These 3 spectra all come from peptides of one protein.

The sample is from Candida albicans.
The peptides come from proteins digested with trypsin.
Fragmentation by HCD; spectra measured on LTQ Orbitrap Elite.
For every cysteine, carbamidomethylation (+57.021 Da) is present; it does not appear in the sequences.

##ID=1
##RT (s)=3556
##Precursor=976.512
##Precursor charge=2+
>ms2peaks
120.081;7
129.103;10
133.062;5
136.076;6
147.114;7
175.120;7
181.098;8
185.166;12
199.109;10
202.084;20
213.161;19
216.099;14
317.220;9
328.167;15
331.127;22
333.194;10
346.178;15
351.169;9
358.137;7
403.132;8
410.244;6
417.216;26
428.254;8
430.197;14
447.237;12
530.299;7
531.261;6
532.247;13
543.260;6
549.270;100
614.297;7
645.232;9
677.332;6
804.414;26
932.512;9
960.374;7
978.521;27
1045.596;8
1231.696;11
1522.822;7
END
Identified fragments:
y1 +K 147.11
y3 +GL 317.22
y8 804.41
y9 +K 932.51
y10 +I 1045.60
y12 +SV 1231.70
y14 +YQ 1522.82
b2 +NS 202.08
b3 +E 331.13
b4 +V 430.20
y1-18 129.10
y4-18 428.25
Imm-Y 136.08
Rank 1: NSEVYQSVIKPSSSEGLK
Certainty: secure
Also possible: nothing close

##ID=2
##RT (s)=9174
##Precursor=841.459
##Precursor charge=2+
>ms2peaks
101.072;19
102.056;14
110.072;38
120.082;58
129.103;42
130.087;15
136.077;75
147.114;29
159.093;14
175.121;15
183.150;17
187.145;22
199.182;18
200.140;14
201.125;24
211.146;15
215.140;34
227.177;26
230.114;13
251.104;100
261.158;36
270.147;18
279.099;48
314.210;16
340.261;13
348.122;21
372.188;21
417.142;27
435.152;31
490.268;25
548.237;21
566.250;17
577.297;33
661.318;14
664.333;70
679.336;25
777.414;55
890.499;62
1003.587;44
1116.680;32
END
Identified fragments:
y1 +K 147.11
y2 +N 261.16
y4 +TQ 490.27
y5 +S 577.30
y6 +S 664.33
y7 +L 777.41
y8 +L 890.50
y9 +L 1003.59
y10 +L 1116.68
b2 +DY 279.10
b5 +SSL 566.25
b6 +L 679.34
y1-18 129.10
y1-17 130.09
y3-17 372.19
b3-18 348.12
b4-18 435.15
b5-18 548.24
b6-18 661.32
a2 251.10
internal LL-28 199.18
internal SL 201.13
internal LL 227.18
internal TQ 230.11
internal SLL 314.21
internal LLL 340.26
Imm-Q 101.07
Imm-Y 136.08
Rank 1: DYSSLLLLLSSTQNK
Certainty: secure
Also possible: nothing close

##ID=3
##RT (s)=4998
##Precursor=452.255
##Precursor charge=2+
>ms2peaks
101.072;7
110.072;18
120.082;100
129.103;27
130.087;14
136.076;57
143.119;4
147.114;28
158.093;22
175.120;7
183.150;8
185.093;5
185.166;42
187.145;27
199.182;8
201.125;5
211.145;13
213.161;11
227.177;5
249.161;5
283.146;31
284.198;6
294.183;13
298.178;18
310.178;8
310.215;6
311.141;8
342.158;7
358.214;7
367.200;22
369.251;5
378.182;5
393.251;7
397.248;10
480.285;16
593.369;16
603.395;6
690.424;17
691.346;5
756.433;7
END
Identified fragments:
y1 +K 147.11
y2 +Y 310.18
y3 +G 367.20
y4 +I 480.29
y5 +I 593.37
y6 +Y 756.43
b2 +FY 311.14
y1-18 129.10
y1-17 130.09
a2 283.15
internal II-28 199.18
internal II 227.18
internal IIG 284.20
Imm-F 120.08
Imm-Y 136.08
Rank 1: FYIIGYK
Certainty: secure
Also possible: nothing close

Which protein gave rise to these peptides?
Coatomer subunit beta' (SEC27, A0A1D8PPV5).

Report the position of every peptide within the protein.
NSEVYQSVIKPSSSEGLK (318-335), FYIIGYK (584-590), DYSSLLLLLSSTQNK (764-778).

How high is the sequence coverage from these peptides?
40 out of 939 residues (4%).